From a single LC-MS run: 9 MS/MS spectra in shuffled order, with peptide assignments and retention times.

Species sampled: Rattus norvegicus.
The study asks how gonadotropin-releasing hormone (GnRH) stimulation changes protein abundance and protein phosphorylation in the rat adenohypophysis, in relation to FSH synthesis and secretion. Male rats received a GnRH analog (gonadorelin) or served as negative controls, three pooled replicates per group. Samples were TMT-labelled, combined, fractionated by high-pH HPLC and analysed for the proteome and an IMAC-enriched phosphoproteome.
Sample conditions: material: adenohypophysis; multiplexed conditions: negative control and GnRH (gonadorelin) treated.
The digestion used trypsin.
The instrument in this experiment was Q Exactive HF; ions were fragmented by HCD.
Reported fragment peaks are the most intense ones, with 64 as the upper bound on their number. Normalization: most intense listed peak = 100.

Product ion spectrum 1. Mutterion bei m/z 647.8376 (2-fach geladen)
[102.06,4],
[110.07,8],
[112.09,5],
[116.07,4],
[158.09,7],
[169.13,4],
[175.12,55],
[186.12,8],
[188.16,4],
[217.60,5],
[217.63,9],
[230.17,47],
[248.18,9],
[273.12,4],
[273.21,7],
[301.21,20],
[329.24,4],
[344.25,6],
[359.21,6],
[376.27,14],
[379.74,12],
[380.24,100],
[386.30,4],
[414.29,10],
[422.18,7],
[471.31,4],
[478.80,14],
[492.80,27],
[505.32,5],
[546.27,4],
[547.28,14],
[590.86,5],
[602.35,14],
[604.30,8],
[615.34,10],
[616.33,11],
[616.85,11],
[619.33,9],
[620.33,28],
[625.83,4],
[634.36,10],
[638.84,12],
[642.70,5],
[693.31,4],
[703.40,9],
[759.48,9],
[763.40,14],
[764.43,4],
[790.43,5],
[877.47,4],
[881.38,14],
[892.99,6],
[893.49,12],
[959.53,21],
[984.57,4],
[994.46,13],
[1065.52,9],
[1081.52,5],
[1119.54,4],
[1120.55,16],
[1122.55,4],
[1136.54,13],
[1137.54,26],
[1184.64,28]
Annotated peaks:
112.09,immonium R-NH3
158.09,y1-NH3
175.12,y1
230.17,intact tag
273.12,y2-NH3
273.21,a1
301.21,b1
386.30,a2
414.29,b2
471.31,b3
602.35,b4
638.84,p-H2O^2
693.31,y6
703.40,b5
790.43,b6
877.47,b7
881.38,y8
994.46,y9
1120.55,b9
Best hit: [+229.1629]-ALGMTSSQDR
Estimated confidence: high
Could also be: n/a
Retention time: 19.8 min

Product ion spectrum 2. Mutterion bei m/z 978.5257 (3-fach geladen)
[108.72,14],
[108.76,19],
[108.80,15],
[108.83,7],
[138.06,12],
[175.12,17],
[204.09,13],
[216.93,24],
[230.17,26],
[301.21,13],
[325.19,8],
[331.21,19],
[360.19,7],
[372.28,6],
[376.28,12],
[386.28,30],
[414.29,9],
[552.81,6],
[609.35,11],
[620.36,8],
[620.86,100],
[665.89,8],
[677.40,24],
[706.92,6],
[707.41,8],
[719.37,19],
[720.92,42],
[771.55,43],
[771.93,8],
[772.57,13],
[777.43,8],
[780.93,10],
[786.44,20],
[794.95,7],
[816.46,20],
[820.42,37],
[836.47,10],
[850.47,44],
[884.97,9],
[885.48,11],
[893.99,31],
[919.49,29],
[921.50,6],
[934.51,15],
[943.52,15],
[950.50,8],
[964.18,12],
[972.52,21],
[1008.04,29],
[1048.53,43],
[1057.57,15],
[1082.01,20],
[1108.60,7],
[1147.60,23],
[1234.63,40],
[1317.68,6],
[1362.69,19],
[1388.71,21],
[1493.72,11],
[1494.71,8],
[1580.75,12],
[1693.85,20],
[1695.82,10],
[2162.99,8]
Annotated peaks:
175.12,y1
230.17,intact tag
301.21,b1
331.21,y3
360.19,y7^2
386.28,b3^2
414.29,b2
620.86,b7^2
677.40,b8^2
719.37,y7
720.92,b9^2
771.55,b3
777.43,b10-H2O^2
786.44,b10^2
820.42,y8
850.47,b11^2
884.97,b12-H2O^2
885.48,b12-NH3^2
893.99,b12^2
919.49,y9
934.51,b13-H2O^2
943.52,b13^2
972.52,p-H2O^3
1008.04,b14^2
1048.53,y10
1057.57,b15^2
1082.01,y20^2
1147.60,y11
1234.63,y12
1362.69,y13
1493.72,y14
1580.75,y15
1693.85,y16
2162.99,y20
Best hit: [+229.1629]-ALK[+229.1629]PPC[+57.0215]DLSMQSVEVTGTTEGVR
Estimated confidence: high
Could also be: n/a
Retention time: 43.1 min

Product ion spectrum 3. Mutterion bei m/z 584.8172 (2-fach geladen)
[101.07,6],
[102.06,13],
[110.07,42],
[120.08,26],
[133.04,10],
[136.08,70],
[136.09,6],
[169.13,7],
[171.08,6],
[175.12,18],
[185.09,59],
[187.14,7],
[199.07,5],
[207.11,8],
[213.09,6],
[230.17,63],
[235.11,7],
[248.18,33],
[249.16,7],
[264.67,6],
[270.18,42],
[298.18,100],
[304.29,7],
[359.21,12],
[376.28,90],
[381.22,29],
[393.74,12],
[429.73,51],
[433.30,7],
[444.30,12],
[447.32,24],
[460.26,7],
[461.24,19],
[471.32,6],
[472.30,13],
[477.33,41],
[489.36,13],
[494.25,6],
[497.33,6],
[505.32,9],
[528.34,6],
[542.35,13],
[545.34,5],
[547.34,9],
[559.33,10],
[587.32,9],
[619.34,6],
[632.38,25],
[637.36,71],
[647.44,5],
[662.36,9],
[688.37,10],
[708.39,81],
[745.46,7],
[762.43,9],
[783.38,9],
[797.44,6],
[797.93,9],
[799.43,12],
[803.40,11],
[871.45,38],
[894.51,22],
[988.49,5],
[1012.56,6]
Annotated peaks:
133.04,immonium C(cam)
136.08,immonium Y
185.09,b2
207.11,YA-CO internal
230.17,intact tag
235.11,YA internal
270.18,a3
298.18,b3
376.28,y1
461.24,b4
477.33,y2
619.34,y3-H2O
637.36,y3
708.39,y4
871.45,y5
Best hit: [+42.0106]-AALYAC[+57.0215]TK[+229.1629]
Estimated confidence: high
Could also be: n/a
Retention time: 36.3 min

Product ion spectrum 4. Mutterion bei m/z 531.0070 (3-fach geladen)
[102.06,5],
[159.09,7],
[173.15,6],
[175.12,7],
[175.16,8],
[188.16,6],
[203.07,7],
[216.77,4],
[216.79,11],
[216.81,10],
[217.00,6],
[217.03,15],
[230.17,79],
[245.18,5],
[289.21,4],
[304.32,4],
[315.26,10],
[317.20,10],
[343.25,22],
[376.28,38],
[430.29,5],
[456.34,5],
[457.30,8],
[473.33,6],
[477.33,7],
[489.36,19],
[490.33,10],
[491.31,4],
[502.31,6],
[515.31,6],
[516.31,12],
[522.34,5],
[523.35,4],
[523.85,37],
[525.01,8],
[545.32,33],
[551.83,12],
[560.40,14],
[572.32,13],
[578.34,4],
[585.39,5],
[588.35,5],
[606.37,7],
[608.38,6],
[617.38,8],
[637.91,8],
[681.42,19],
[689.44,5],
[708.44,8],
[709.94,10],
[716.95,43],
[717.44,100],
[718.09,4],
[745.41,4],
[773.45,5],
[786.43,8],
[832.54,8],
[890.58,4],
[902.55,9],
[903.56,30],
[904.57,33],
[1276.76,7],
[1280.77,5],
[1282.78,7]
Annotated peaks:
102.06,immonium E
230.17,intact tag
245.18,y2^2
289.21,a1
317.20,b1
376.28,y1
430.29,b2
489.36,y2
516.31,b5^2
523.85,y5^2
525.01,p-H2O^3
545.32,b3
551.83,b6^2
560.40,y3
608.38,b7^2
637.91,y7^2
689.44,y4
Best hit: [+229.1629]-SLDK[+229.1629]EAIK[+229.1629]
Estimated confidence: high
Could also be: n/a
Retention time: 28.0 min

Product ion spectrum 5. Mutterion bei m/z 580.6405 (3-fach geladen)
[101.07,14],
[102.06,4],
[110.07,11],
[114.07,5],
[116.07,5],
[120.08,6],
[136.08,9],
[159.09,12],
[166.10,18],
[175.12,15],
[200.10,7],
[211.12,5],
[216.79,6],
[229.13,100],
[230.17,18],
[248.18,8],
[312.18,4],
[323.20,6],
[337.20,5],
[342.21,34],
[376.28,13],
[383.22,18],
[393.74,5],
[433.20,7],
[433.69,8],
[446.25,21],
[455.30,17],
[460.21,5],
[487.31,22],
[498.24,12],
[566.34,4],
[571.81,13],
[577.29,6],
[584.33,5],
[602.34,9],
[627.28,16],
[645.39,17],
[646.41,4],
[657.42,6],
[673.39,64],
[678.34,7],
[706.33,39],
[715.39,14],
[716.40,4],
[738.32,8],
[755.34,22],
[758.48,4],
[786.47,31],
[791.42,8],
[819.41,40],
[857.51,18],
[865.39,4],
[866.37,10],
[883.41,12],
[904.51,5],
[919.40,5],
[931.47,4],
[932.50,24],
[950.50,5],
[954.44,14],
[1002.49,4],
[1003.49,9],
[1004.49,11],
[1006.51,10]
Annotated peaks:
101.07,immonium Q
102.06,immonium E
110.07,immonium H
159.09,immonium W
175.12,y1
230.17,intact tag
312.18,y2
383.22,y3
433.20,y7-H2O^2
433.69,y7-NH3^2
487.31,b3
498.24,y4
627.28,y5
645.39,a4
673.39,b4
738.32,y6-NH3
755.34,y6
758.48,a5
786.47,b5
857.51,b6
865.39,y7-H2O
866.37,y7-NH3
883.41,y7
954.44,y8
Best hit: [+229.1629]-LSGWLAQQEDAHR
Estimated confidence: high
Could also be: n/a
Retention time: 38.0 min

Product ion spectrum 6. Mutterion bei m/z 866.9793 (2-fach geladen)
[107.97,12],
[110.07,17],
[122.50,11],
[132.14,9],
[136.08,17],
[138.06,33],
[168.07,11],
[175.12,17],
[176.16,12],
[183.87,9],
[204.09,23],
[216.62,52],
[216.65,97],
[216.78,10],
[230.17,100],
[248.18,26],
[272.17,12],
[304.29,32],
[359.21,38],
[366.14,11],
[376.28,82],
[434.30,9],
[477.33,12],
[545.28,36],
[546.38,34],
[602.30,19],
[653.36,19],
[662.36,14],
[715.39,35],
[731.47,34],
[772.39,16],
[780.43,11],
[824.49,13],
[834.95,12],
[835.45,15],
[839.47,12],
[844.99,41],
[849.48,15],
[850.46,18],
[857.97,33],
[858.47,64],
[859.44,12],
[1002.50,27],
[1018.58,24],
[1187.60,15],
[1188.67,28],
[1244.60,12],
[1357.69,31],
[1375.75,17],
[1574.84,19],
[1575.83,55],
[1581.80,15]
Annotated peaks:
230.17,intact tag
359.21,b1
376.28,y1
545.28,b3
546.38,y3
602.30,b4
715.39,b5
731.47,y5
857.97,p-H2O^2
858.47,p-NH3^2
1002.50,b8
1018.58,y8
1188.67,y10
1244.60,b11
1357.69,b12
Best hit: [+229.1629]-EGEGLGTEGQGIK[+229.1629]
Estimated confidence: high
Could also be: n/a
Retention time: 27.5 min

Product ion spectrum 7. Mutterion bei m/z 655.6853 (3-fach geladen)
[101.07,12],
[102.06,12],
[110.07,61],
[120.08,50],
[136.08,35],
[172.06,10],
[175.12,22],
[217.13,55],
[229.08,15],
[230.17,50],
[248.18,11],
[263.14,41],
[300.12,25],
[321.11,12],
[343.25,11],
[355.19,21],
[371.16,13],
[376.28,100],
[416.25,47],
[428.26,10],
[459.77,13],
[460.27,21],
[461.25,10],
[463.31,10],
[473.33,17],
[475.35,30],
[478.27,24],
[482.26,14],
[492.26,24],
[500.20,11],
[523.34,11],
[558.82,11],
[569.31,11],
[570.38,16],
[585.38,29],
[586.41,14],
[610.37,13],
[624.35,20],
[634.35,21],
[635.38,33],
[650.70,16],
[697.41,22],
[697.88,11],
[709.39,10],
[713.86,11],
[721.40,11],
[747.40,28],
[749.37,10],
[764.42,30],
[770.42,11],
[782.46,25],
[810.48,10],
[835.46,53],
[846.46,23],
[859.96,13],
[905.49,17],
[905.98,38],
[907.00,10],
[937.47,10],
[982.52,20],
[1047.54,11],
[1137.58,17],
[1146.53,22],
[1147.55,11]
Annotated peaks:
101.07,immonium Q
102.06,immonium E
110.07,immonium H
120.08,immonium F
230.17,intact tag
343.25,b1
376.28,y1
475.35,y2
492.26,b6^2
634.35,p-CH4SO^3
635.38,y3
747.40,y4-NH3
764.42,y4
782.46,b5-CH4SO
835.46,y5
846.46,b5
982.52,y6
Best hit: [+229.1629]-LQM[+15.9949]LDHFAEC[+57.0215]VK[+229.1629]
Estimated confidence: high
Could also be: n/a
Retention time: 43.6 min

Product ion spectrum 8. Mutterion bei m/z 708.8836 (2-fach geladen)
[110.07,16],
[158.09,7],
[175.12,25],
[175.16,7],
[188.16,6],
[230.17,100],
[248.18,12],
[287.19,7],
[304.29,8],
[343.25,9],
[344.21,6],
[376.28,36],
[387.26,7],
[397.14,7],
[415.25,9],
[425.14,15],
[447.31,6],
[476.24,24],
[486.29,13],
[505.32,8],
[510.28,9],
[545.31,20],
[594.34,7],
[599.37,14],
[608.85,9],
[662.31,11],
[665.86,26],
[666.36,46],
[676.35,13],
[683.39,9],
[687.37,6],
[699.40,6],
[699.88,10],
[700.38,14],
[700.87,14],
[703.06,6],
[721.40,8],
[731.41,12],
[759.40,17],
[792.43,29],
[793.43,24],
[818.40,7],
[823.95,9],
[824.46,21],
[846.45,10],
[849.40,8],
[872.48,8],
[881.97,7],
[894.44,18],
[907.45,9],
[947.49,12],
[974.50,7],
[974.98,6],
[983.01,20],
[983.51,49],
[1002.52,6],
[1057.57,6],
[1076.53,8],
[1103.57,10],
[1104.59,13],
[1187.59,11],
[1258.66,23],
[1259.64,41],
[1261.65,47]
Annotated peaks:
158.09,y1-NH3
175.12,y1
230.17,intact tag
287.19,b1
344.21,b2
387.26,a3
415.25,b3
486.29,b4
599.37,b5
699.88,p-H2O^2
700.38,p-NH3^2
759.40,b6
818.40,y7
872.48,b7
1002.52,y9
1057.57,b9
Best hit: [+229.1629]-GGAALC[+57.0215]LNAQGR
Estimated confidence: high
Could also be: n/a
Retention time: 25.0 min

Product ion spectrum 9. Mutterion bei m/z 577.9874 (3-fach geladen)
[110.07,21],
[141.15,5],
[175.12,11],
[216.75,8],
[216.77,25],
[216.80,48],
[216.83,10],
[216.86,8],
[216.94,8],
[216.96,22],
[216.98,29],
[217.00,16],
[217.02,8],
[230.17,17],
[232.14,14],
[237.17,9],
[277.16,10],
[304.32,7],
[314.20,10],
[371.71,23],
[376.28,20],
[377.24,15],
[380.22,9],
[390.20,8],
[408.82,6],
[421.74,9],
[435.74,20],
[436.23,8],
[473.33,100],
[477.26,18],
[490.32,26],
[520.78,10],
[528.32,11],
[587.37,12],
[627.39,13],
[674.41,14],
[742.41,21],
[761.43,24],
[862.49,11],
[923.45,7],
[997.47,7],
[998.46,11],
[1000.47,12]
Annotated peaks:
110.07,immonium H
230.17,intact tag
237.17,y2^2
314.20,b3^2
371.71,b4^2
376.28,y1
377.24,b1
435.74,b5^2
473.33,y2
477.26,b6-H2O^2
490.32,b2
520.78,b7-H2O^2
587.37,y3
627.39,b3
674.41,y4
742.41,b4
761.43,y5
862.49,y6
Best hit: [+229.1629]-FIHDQTSSNPK[+229.1629]
Estimated confidence: high
Could also be: n/a
Retention time: 21.4 min